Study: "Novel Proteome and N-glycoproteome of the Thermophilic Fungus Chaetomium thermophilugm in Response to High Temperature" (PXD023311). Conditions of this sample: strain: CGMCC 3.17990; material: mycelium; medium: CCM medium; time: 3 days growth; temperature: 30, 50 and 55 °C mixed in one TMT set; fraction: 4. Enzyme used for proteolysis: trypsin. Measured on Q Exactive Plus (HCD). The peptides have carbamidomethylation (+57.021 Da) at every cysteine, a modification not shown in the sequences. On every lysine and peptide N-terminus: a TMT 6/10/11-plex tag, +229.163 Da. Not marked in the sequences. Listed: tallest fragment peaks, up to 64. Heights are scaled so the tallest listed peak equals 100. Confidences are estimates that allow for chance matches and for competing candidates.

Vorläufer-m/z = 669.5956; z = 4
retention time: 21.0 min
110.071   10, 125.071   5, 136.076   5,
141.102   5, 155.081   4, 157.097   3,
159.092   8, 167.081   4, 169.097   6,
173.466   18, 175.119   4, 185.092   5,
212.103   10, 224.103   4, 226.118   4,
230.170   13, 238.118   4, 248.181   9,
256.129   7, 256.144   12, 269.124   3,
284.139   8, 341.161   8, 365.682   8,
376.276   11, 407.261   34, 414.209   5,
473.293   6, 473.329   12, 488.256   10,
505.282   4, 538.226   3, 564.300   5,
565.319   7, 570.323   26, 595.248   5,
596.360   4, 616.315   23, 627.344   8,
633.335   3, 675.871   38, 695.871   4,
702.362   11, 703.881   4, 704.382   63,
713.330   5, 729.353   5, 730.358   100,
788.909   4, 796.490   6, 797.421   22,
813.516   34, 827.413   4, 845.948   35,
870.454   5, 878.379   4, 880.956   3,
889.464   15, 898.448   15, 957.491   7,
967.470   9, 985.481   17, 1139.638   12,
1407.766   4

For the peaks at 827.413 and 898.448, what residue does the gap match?
The difference is 71.035, which corresponds to alanine (A), residue mass 71.037.

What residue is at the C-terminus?
Lysine, written K.

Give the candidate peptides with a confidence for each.
EEQNPASPWGPNPNDPSRPK
Certainty: 99%
Also possible: none close

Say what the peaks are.
| m/z | ion |
|---|---|
| 730.358 | b(4) |
| 704.382 | y(11)^2 |
| 675.871 | y(10)^2 |
| 845.948 | y(13)^2 |
| 407.261 | y(5)^2 |
| 813.516 | y(5) |
| 570.323 | y(8)^2 |
| 616.315 | b(3) |
| 797.421 | y(12)^2 |
| 985.481 | b(7) |
| 898.448 | b(6) |
| 889.464 | y(14)^2 |
| 230.170 | cleaved tag |
| 256.144 | internal PW-CO |
| 473.329 | y(2) |
| 1139.638 | y(8) |
| 376.276 | y(1) |
| 702.362 | a(4) |
| 488.256 | b(2) |
| 212.103 | internal NP |
| 967.470 | b(7)-H2O |
| 341.161 | internal PWG |
| 159.092 | imm. W |
| 284.139 | internal PW |
| 627.344 | y(9)^2 |
| 957.491 | a(7) |
| 256.129 | internal PAS |
| 169.097 | internal PA |
| 796.490 | y(5)-NH3 |
| 141.102 | internal PA-CO |
| 870.454 | a(6) |
| 564.300 | y(13)^3 |
| 713.330 | b(4)-NH3 |
| 185.092 | internal SP |
| 155.081 | internal GP |
| 788.909 | y(12)-NH3^2 |
| 238.118 | internal PAS-H2O |
| 827.413 | b(5) |
| 695.871 | y(11)-NH3^2 |
| 167.081 | internal SP-H2O |
| 1407.766 | y(11) |
| 157.097 | internal SP-CO |
| 880.956 | y(14)-NH3^2 |
| 269.124 | internal GPN |
| 538.226 | internal PNPND |

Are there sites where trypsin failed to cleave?
Count: 0.

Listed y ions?
y1, y2, y5, y8, y9, y10, y11, y12, y13 and y14.